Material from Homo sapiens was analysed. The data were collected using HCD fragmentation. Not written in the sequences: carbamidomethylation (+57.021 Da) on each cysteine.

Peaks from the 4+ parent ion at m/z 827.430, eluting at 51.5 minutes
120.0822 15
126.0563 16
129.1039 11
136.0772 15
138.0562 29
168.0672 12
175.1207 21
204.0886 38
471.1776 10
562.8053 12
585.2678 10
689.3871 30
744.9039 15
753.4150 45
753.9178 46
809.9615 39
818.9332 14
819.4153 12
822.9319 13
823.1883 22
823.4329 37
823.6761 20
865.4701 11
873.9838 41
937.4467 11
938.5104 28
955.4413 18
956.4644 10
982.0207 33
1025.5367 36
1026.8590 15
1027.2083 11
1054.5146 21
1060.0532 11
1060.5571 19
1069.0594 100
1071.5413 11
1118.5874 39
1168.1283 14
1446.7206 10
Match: QTEELN(deam)KQVVSSSEQLQSYQAEIIELRR (tentative, 55%); else QTEELNKQ(deam)VVSSSEQLQSYQAEIIELRR (speculative, 20%); else Q(deam)TEELNKQVVSSSEQLQSYQAEIIELRR (speculative, 15%)
Precursor neutral mass: 3305.691 Da
Fragment assignments, taking the likeliest candidate: 136.08 [imm(Y)], 175.12 [y1], 471.18 [b4-NH3], 689.39 [y11^2], 744.90 [y12-NH3^2], 753.42 [y12^2], 753.92 [y12^2 M+1], 809.96 [y13^2], 822.93 [parent-H2O^4], 823.19 [parent-NH3^4], 823.43 [parent-NH3^4 M+1], 865.47 [y14-NH3^2], 873.98 [y14^2], 938.51 [y15^2], 955.44 [b8-NH3], 956.46 [b17-H2O^2], 982.02 [y16^2], 1025.54 [y17^2], 1054.51 [b9-NH3], 1060.05 [y18-H2O^2], 1060.56 [y18-NH3^2], 1069.06 [y18^2], 1071.54 [b9], 1118.59 [y19^2], 1168.13 [y20^2]